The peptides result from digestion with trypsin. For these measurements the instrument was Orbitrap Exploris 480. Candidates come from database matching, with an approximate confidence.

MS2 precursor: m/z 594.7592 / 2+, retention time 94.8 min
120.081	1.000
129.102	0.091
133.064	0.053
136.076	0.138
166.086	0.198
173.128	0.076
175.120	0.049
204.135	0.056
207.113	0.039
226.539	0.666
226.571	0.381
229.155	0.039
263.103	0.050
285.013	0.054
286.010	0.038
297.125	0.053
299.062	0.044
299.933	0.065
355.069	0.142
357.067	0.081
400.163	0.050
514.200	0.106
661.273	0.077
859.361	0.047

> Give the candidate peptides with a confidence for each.
DFHNFNTFF
Assignment confidence: 99%

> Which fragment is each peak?
imm. F 120.081
y1+ 166.086
b4+ 514.200
b5+ 661.273
b2+ 263.103
b3+ 400.163

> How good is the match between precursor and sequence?
Theoretical m/z = 594.7591, thus error = +0.2 ppm.